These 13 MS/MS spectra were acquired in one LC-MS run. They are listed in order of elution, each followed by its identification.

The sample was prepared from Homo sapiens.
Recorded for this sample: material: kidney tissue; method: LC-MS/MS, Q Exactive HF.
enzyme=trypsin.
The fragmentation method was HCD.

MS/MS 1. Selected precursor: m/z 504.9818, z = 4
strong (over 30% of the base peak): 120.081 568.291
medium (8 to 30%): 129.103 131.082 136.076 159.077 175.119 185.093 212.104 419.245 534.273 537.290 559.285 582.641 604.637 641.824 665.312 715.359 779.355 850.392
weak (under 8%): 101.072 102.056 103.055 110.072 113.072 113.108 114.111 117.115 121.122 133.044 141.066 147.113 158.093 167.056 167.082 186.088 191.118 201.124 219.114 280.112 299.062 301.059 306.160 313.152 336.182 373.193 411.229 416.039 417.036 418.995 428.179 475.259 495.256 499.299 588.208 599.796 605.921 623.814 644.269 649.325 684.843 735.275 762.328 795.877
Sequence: DPNTC(+57.02)FFEGQQRPHGAR
Estimated confidence: firm, 99%
Not ruled out: n/a
Elemental formula: C85H125N29O27S | Explained intensity: 56% | Backbone bonds with an ion: 9 of 16 | Protein match: Chordin (CHRD, Q9H2X0) | Location: 701-717 | Neutral mass: 2015.898 Da
Fragment ions: 175.12 is y(1) | 537.29 is y(5) | 411.23 is y(7)(2+) | 475.26 is y(8)(2+) | 336.18 is y(9)(3+) | 568.29 is y(10)(2+) | 641.82 is y(11)(2+) | 715.36 is y(12)(2+) | 428.18 is b(4) | 588.21 is b(5) | 735.28 is b(6) | 158.09 is y(1)-NH3 | 495.26 is y(9)-NH3(2+) | 559.29 is y(10)-H2O(2+) | 185.09 is a(2) | 186.09 is internal-GQ | 212.10 is internal-PN | 313.15 is internal-PNT | 101.07 is Q immonium | 102.06 is E immonium | 110.07 is H immonium | 120.08 is F immonium | 133.04 is C(cam) immonium

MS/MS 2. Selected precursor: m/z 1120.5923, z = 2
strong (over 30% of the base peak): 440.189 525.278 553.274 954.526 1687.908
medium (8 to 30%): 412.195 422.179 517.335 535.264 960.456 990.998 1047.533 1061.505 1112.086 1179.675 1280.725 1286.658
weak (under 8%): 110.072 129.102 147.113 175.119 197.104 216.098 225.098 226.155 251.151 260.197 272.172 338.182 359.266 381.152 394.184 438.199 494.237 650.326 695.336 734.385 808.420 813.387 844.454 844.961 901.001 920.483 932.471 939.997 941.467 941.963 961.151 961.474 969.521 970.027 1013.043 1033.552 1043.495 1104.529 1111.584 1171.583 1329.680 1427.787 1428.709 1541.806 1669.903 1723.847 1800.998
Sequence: SQSHLPYFTPKPPQDSAVIK
Estimated confidence: firm, 99%
Not ruled out: n/a
Elemental formula: C103H158N26O30 | Explained intensity: 87% | Backbone bonds with an ion: 13 of 19 | Protein match: Pleckstrin homology domain-containing family A member 1 (PLEKHA1, Q9HB21) | Location: 175-194 | Neutral mass: 2239.170 Da
Fragment ions: 147.11 is y(1) | 260.20 is y(2) | 359.27 is y(3) | 517.34 is y(5) | 954.53 is y(9) | 1179.68 is y(11) | 1280.73 is y(12) | 1427.79 is y(13) | 1687.91 is y(15) | 844.45 is y(15)(2+) | 1801.00 is y(16) | 901.00 is y(16)(2+) | 969.52 is y(17)(2+) | 1013.04 is y(18)(2+) | 216.10 is b(2) | 440.19 is b(4) | 553.27 is b(5) | 650.33 is b(6) | 813.39 is b(7) | 960.46 is b(8) | 1061.51 is b(9) | 1286.66 is b(11) | 1723.85 is b(15) | 941.47 is b(17)(2+) | 991.00 is b(18)(2+) | 1047.53 is b(19)(2+) | 129.10 is y(1)-H2O | 1669.90 is y(15)-H2O | 422.18 is b(4)-H2O | 535.26 is b(5)-H2O | 1043.50 is b(9)-H2O | 412.20 is a(4) | 525.28 is a(5) | 1111.58 is parent-H2O(2+) | 1112.09 is parent-NH3(2+) | 197.10 is internal-SH-CO | 225.10 is internal-SH | 226.16 is internal-PK | 251.15 is internal-HL | 338.18 is internal-SHL | 438.20 is internal-PPQD | 734.39 is internal-PYFTPK | 110.07 is H immonium | 844.96 is y(15)(2+) 13C | 941.96 is b(17)(2+) 13C | 970.03 is y(17)(2+) 13C

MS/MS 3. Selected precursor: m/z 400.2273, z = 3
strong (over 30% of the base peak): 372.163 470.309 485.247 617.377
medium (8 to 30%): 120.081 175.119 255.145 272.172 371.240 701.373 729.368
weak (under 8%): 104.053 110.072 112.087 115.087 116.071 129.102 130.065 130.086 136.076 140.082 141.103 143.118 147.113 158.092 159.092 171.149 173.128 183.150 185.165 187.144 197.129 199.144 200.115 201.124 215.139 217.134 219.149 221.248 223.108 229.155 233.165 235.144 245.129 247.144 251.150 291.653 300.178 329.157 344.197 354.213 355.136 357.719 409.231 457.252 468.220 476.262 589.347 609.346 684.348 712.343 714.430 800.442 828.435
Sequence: (+43.01)-RGDLPFVVPR
Estimated confidence: firm, 99%
Not ruled out: n/a
Elemental formula: C54H87N17O14 | Explained intensity: 82% | Backbone bonds with an ion: 8 of 9 | Protein match: Myosin-9 (MYH9, P35579) | Location: 1923-1932 | Neutral mass: 1197.660 Da
Fragment ions: 175.12 is y(1) | 272.17 is y(2) | 371.24 is y(3) | 470.31 is y(4) | 617.38 is y(5) | 714.43 is y(6) | 357.72 is y(6)(2+) | 200.12 is b(1) | 372.16 is b(3) | 485.25 is b(4) | 291.65 is b(5)(2+) | 729.37 is b(6) | 828.44 is b(7) | 158.09 is y(1)-NH3 | 255.15 is y(2)-NH3 | 354.21 is y(3)-NH3 | 355.14 is b(3)-NH3 | 468.22 is b(4)-NH3 | 712.34 is b(6)-NH3 | 457.25 is a(4) | 701.37 is a(6) | 800.44 is a(7) | 171.15 is internal-VV-CO | 197.13 is internal-VP | 199.14 is internal-VV | 217.13 is internal-PF-CO | 219.15 is internal-FV-CO | 245.13 is internal-PF | 247.14 is internal-FV | 344.20 is internal-PFV | 112.09 is R-NH3 immonium | 120.08 is F immonium

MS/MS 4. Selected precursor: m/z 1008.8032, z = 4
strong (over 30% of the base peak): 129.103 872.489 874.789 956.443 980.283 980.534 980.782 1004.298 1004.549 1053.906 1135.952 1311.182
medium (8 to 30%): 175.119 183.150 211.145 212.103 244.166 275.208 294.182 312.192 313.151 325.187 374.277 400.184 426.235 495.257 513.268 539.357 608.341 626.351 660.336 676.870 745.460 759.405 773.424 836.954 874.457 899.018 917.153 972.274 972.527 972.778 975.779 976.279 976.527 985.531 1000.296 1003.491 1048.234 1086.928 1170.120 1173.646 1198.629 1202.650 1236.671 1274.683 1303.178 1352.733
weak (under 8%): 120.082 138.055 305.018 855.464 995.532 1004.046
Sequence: IPNTSLFVPLTVKPQGPSADGDVGAELTRPLDKNEVKK with an M+1 precursor
Estimated confidence: good, 90%
Not ruled out: n/a
Elemental formula: C179H296N48O57 | Explained intensity: 76% | Backbone bonds with an ion: 16 of 37 | Protein match: ATP-dependent RNA helicase SUPV3L1, mitochondrial (SUPV3L1, Q8IYB8) | Location: 58-95 | Neutral mass: 4031.184 Da (M+1 peak)
Fragment ions: 275.21 is y(2) | 374.28 is y(3) | 745.46 is y(6) | 899.02 is y(16)(2+) | 1170.12 is y(22)(2+) | 1198.63 is y(23)(2+) | 1311.18 is y(25)(2+) | 874.46 is y(25)(3+) | 917.15 is y(26)(3+) | 1053.91 is y(30)(3+) | 1086.93 is y(31)(3+) | 1135.95 is y(32)(3+) | 1173.65 is y(33)(3+) | 1202.65 is y(34)(3+) | 980.28 is y(37)(4+) | 211.15 is b(2) | 325.19 is b(3) | 426.24 is b(4) | 513.27 is b(5) | 626.35 is b(6) | 773.42 is b(7) | 872.49 is b(8) | 129.10 is y(1)-H2O | 976.53 is y(18)-NH3(2+) | 495.26 is b(5)-H2O | 608.34 is b(6)-H2O | 855.46 is b(8)-NH3 | 183.15 is a(2) | 1004.05 is parent-H2O(4+) | 1004.30 is parent-NH3(4+) | 212.10 is internal-PN | 294.18 is internal-PLT-H2O | 312.19 is internal-PLT | 313.15 is internal-PNT | 400.18 is internal-PNTS | 539.36 is internal-PLTVK | 660.34 is internal-PNTSLF | 120.08 is F immonium | 874.79 is y(25)(3+) 13C | 980.53 is y(37)(4+) 13C | 980.78 is y(37)(4+) 13C2 | 1004.55 is parent-NH3(4+) 13C

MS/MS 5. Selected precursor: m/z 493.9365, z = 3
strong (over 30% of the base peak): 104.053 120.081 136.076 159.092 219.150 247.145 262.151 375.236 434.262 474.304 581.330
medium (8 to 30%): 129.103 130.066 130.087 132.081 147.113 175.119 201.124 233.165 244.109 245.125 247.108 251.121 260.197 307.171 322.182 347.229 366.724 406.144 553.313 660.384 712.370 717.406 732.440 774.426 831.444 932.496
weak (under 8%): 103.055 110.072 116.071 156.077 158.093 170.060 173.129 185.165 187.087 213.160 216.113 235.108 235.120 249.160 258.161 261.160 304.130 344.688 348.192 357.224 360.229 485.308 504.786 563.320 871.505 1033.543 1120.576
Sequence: VFLSTTGGGWVISR
Estimated confidence: firm, 99%
Not ruled out: n/a
Elemental formula: C68H106N18O19 | Explained intensity: 58% | Backbone bonds with an ion: 12 of 13 | Protein match: Flavin-containing monooxygenase 1 (FMO1, Q01740) | Location: 210-223 | Neutral mass: 1478.788 Da
Fragment ions: 175.12 is y(1) | 262.15 is y(2) | 375.24 is y(3) | 474.30 is y(4) | 660.38 is y(5) | 717.41 is y(6) | 774.43 is y(7) | 831.44 is y(8) | 932.50 is y(9) | 1033.54 is y(10) | 1120.58 is y(11) | 247.15 is b(2) | 360.23 is b(3) | 158.09 is y(1)-NH3 | 245.13 is y(2)-NH3 | 357.22 is y(3)-H2O | 322.18 is y(5)-NH3(2+) | 219.15 is a(2) | 173.13 is internal-LS-CO | 185.17 is internal-VI-CO | 201.12 is internal-LS | 213.16 is internal-VI | 216.11 is internal-GW-CO | 233.17 is internal-FL-CO | 244.11 is internal-GW | 261.16 is internal-FL | 348.19 is internal-FLS | 120.08 is F immonium | 159.09 is W immonium

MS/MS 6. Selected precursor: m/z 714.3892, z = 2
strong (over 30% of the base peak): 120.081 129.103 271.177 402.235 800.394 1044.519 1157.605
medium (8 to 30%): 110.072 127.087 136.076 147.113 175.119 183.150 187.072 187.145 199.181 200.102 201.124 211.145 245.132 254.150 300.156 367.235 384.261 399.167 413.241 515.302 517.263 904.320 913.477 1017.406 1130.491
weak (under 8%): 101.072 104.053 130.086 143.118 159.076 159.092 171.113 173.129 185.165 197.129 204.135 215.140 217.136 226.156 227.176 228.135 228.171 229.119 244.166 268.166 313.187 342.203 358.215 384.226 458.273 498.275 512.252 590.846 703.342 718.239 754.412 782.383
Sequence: (+43.01)-VKIMLPWDPTGK
Estimated confidence: good, 95%
Not ruled out: n/a
Elemental formula: C66H106N16O17S | Explained intensity: 62% | Backbone bonds with an ion: 9 of 11 | Protein match: Small ribosomal subunit protein uS3 (RPS3, P23396) | Location: 186-197 | Neutral mass: 1426.764 Da
Fragment ions: 147.11 is y(1) | 204.14 is y(2) | 402.24 is y(4) | 517.26 is y(5) | 703.34 is y(6) | 800.39 is y(7) | 913.48 is y(8) | 1044.52 is y(9) | 1157.61 is y(10) | 271.18 is b(2) | 384.26 is b(3) | 515.30 is b(4) | 129.10 is y(1)-H2O | 130.09 is y(1)-NH3 | 384.23 is y(4)-H2O | 782.38 is y(7)-H2O | 254.15 is b(2)-NH3 | 367.24 is b(3)-NH3 | 498.28 is b(4)-NH3 | 159.08 is internal-TG | 183.15 is internal-LP-CO | 211.15 is internal-LP | 217.14 is internal-IM-CO | 245.13 is internal-IM | 358.22 is internal-IML | 399.17 is internal-PWD | 512.25 is internal-LPWD | 104.05 is M immonium | 159.09 is W immonium

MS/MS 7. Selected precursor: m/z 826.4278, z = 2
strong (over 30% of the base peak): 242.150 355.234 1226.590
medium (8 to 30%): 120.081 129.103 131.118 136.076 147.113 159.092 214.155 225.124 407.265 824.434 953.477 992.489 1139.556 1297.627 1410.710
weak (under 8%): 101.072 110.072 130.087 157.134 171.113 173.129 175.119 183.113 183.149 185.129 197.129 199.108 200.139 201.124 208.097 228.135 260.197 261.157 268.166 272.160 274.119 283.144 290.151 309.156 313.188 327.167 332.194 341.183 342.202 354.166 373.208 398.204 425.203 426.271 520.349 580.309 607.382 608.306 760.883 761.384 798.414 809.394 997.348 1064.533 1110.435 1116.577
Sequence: LQLASWEGC(+57.02)SLFIK
Estimated confidence: firm, 99%
Not ruled out: n/a
Elemental formula: C76H118N18O21S | Explained intensity: 74% | Backbone bonds with an ion: 11 of 13 | Protein match: Unconventional myosin-VIIb (MYO7B, Q6PIF6) | Location: 1832-1845 | Neutral mass: 1650.841 Da
Fragment ions: 147.11 is y(1) | 260.20 is y(2) | 407.27 is y(3) | 520.35 is y(4) | 607.38 is y(5) | 824.43 is y(7) | 953.48 is y(8) | 1139.56 is y(9) | 1226.59 is y(10) | 1297.63 is y(11) | 1410.71 is y(12) | 242.15 is b(2) | 355.23 is b(3) | 426.27 is b(4) | 129.10 is y(1)-H2O | 130.09 is y(1)-NH3 | 760.88 is y(13)-H2O(2+) | 225.12 is b(2)-NH3 | 214.16 is a(2) | 157.13 is internal-LA-CO | 173.13 is internal-SL-CO | 183.11 is internal-SL-H2O | 185.13 is internal-LA | 201.12 is internal-SL | 272.16 is internal-LAS | 274.12 is internal-SW | 313.19 is internal-QLA | 101.07 is Q immonium | 120.08 is F immonium | 159.09 is W immonium | 761.38 is y(13)-H2O(2+) 13C

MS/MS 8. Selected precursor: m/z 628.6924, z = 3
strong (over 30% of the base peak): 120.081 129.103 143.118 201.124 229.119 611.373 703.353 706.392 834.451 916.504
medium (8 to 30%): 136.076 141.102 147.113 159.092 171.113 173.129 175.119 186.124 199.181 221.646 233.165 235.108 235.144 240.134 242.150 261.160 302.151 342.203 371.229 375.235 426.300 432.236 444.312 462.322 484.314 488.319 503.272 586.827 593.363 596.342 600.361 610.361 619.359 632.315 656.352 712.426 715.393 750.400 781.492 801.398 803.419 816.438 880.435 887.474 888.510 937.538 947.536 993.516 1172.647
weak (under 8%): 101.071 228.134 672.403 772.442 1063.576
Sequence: DLLIKEPQLQSMLSLR
Estimated confidence: firm, 99%
Not ruled out: n/a
Elemental formula: C83H146N22O25S | Explained intensity: 35% | Backbone bonds with an ion: 11 of 15 | Protein match: Protein TANC1 (TANC1, Q9C0D5) | Location: 540-555 | Neutral mass: 1883.055 Da
Fragment ions: 175.12 is y(1) | 375.24 is y(3) | 488.32 is y(4) | 619.36 is y(5) | 706.39 is y(6) | 834.45 is y(7) | 947.54 is y(8) | 1172.65 is y(10) | 586.83 is y(10)(2+) | 715.39 is y(12)(2+) | 229.12 is b(2) | 342.20 is b(3) | 712.43 is b(6) | 937.54 is b(8) | 816.44 is y(7)-H2O | 201.12 is a(2) | 371.23 is internal-IKE | 484.31 is internal-LIKE | 101.07 is Q immonium

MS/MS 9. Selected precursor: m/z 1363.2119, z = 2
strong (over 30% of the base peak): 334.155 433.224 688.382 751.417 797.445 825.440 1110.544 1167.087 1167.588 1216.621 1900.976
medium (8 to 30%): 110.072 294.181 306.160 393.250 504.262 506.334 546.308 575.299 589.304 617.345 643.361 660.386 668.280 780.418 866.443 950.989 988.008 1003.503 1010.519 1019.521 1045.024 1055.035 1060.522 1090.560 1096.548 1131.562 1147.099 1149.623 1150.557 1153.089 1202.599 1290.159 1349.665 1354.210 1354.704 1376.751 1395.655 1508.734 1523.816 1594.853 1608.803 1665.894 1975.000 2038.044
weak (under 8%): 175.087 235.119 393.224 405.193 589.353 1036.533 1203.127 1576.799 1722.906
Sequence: FWVLAAHPNLNLFAAGHDGGMIVFK
Estimated confidence: firm, 99%
Not ruled out: n/a
Elemental formula: C130H189N33O30S | Explained intensity: 87% | Backbone bonds with an ion: 20 of 24 | Protein match: Coatomer subunit alpha (COPA, P53621) | Location: 294-318 | Neutral mass: 2724.409 Da
Fragment ions: 294.18 is y(2) | 393.25 is y(3) | 506.33 is y(4) | 751.42 is y(7) | 866.44 is y(8) | 1003.50 is y(9) | 1060.52 is y(10) | 1131.56 is y(11) | 1202.60 is y(12) | 1349.67 is y(13) | 1576.80 is y(15) | 1900.98 is y(18) | 950.99 is y(18)(2+) | 2038.04 is y(19) | 1019.52 is y(19)(2+) | 1055.04 is y(20)(2+) | 1090.56 is y(21)(2+) | 1147.10 is y(22)(2+) | 334.16 is b(2) | 433.22 is b(3) | 546.31 is b(4) | 617.35 is b(5) | 688.38 is b(6) | 825.44 is b(7) | 1036.53 is b(9) | 1149.62 is b(10) | 1376.75 is b(12) | 1523.82 is b(13) | 1594.85 is b(14) | 1665.89 is b(15) | 1722.91 is b(16) | 1975.00 is b(18) | 988.01 is b(18)(2+) | 1045.02 is b(20)(2+) | 1110.54 is b(21)(2+) | 1167.09 is b(22)(2+) | 1216.62 is b(23)(2+) | 1290.16 is b(24)(2+) | 1010.52 is y(19)-H2O(2+) | 306.16 is a(2) | 589.35 is a(5) | 660.39 is a(6) | 797.45 is a(7) | 1354.21 is parent-H2O(2+) | 1354.70 is parent-NH3(2+) | 235.12 is internal-HP | 393.22 is internal-LAAH | 110.07 is H immonium | 1167.59 is b(22)(2+) 13C

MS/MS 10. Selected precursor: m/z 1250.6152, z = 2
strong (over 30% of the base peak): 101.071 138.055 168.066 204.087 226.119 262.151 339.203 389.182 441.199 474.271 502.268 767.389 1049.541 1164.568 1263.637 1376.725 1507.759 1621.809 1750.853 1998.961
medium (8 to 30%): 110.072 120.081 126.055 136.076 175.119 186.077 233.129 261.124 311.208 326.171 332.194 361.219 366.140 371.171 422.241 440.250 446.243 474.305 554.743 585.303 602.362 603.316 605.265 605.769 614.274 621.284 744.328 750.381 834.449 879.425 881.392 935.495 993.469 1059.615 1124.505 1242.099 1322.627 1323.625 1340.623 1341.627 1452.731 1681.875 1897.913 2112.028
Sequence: YPQITFENMIVDNTTMQLVSR
Estimated confidence: firm, 99%
Not ruled out: n/a
Elemental formula: C109H174N28O35S2 | Explained intensity: 63% | Backbone bonds with an ion: 18 of 20 | Protein match: Isocitrate dehydrogenase [NAD] subunit gamma, mitochondrial (IDH3G, P51553) | Location: 243-263 | Neutral mass: 2499.216 Da
Fragment ions: 175.12 is y(1) | 262.15 is y(2) | 361.22 is y(3) | 474.31 is y(4) | 602.36 is y(5) | 834.45 is y(7) | 935.50 is y(8) | 1049.54 is y(9) | 1164.57 is y(10) | 1263.64 is y(11) | 1376.73 is y(12) | 1507.76 is y(13) | 1621.81 is y(14) | 1750.85 is y(15) | 1897.91 is y(16) | 1998.96 is y(17) | 2112.03 is y(18) | 261.12 is b(2) | 389.18 is b(3) | 502.27 is b(4) | 603.32 is b(5) | 750.38 is b(6) | 879.43 is b(7) | 993.47 is b(8) | 1124.51 is b(9) | 371.17 is b(3)-H2O | 585.30 is b(5)-H2O | 233.13 is a(2) | 474.27 is a(4) | 1242.10 is parent-NH3(2+) | 226.12 is internal-PQ | 339.20 is internal-PQI | 440.25 is internal-PQIT | 101.07 is Q immonium | 120.08 is F immonium | 136.08 is Y immonium

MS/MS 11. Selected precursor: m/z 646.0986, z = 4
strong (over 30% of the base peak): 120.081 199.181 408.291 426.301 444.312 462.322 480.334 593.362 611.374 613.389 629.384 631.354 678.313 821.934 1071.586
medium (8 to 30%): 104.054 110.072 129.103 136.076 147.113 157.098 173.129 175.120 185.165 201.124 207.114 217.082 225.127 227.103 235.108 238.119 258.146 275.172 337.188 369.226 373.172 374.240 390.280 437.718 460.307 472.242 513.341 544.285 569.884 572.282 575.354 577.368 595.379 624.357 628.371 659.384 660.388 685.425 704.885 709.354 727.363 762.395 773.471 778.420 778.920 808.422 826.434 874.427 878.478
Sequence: VGSEVPGTVISFVTHPWDVSLVQK
Estimated confidence: firm, 99%
Not ruled out: n/a
Elemental formula: C119H185N29O35 | Explained intensity: 32% | Backbone bonds with an ion: 12 of 23 | Protein match: Probable ATP-dependent RNA helicase DDX28 (DDX28, Q9NUL7) | Location: 491-514 | Neutral mass: 2580.365 Da
Fragment ions: 147.11 is y(1) | 275.17 is y(2) | 374.24 is y(3) | 1071.59 is y(9) | 704.89 is y(12)(2+) | 778.42 is y(13)(2+) | 821.93 is y(14)(2+) | 878.48 is y(15)(2+) | 157.10 is b(2) | 373.17 is b(4) | 472.24 is b(5) | 727.36 is b(8) | 826.43 is b(9) | 258.15 is y(2)-NH3 | 709.35 is b(8)-H2O | 808.42 is b(9)-H2O | 129.10 is a(2) | 110.07 is H immonium | 120.08 is F immonium | 778.92 is y(13)(2+) 13C

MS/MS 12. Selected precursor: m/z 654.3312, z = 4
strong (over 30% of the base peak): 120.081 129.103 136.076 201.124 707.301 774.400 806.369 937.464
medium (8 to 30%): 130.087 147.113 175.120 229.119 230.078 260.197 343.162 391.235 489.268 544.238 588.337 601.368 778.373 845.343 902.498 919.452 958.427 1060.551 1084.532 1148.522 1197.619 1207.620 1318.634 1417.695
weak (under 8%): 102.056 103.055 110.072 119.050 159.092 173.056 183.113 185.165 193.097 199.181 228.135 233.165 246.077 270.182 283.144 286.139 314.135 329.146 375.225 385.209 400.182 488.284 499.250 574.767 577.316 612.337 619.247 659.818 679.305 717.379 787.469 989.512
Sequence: EREEYVLNDIGVIFYGEVNDIK
Estimated confidence: firm, 99%
Not ruled out: n/a
Elemental formula: C118H180N28O39 | Explained intensity: 78% | Backbone bonds with an ion: 16 of 21 | Protein match: Coagulation factor XIII A chain (F13A1, P00488) | Location: 201-222 | Neutral mass: 2613.296 Da
Fragment ions: 147.11 is y(1) | 260.20 is y(2) | 375.23 is y(3) | 489.27 is y(4) | 588.34 is y(5) | 717.38 is y(6) | 774.40 is y(7) | 937.46 is y(8) | 1084.53 is y(9) | 1197.62 is y(10) | 544.24 is b(4) | 707.30 is b(5) | 806.37 is b(6) | 919.45 is b(7) | 1148.52 is b(9) | 574.77 is b(9)(2+) | 1318.63 is b(11) | 659.82 is b(11)(2+) | 1417.70 is b(12) | 129.10 is y(1)-H2O | 130.09 is y(1)-NH3 | 102.06 is a(1) | 679.31 is a(5) | 778.37 is a(6) | 201.12 is internal-DI-CO | 228.14 is internal-LN | 229.12 is internal-DI | 230.08 is internal-ND | 270.18 is internal-IGV | 286.14 is internal-DIG | 329.15 is internal-VND | 343.16 is internal-LND | 385.21 is internal-DIGV | 400.18 is internal-NDIG | 120.08 is F immonium | 136.08 is Y immonium

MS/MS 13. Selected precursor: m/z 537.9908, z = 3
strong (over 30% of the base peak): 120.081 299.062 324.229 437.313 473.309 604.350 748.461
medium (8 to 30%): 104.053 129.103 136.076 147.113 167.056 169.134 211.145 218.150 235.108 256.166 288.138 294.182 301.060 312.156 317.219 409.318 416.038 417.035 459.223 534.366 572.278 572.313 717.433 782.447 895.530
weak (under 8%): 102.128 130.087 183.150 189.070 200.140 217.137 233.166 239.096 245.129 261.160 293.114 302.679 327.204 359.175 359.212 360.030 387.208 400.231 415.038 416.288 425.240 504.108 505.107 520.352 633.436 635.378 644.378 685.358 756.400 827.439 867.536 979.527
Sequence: LPLLPVDFLMGVVAK
Estimated confidence: firm, 99%
Not ruled out: n/a
Elemental formula: C78H130N16O18S | Explained intensity: 73% | Backbone bonds with an ion: 13 of 14 | Protein match: Kelch-like protein 8 (KLHL8, Q9P2G9) | Location: 258-272 | Neutral mass: 1610.951 Da
Fragment ions: 147.11 is y(1) | 218.15 is y(2) | 317.22 is y(3) | 416.29 is y(4) | 473.31 is y(5) | 604.35 is y(6) | 302.68 is y(6)(2+) | 717.43 is y(7) | 979.53 is y(9) | 211.15 is b(2) | 324.23 is b(3) | 437.31 is b(4) | 534.37 is b(5) | 633.44 is b(6) | 748.46 is b(7) | 895.53 is b(8) | 129.10 is y(1)-H2O | 130.09 is y(1)-NH3 | 200.14 is y(2)-H2O | 183.15 is a(2) | 409.32 is a(4) | 867.54 is a(8) | 189.07 is internal-MG | 233.17 is internal-FL-CO | 256.17 is internal-GVV | 261.16 is internal-FL | 288.14 is internal-MGV | 312.16 is internal-PVD | 327.20 is internal-GVVA | 387.21 is internal-MGVV | 425.24 is internal-LPVD | 459.22 is internal-PVDF | 520.35 is internal-PLLPV | 572.31 is internal-PVDFL | 635.38 is internal-PLLPVD | 104.05 is M immonium | 120.08 is F immonium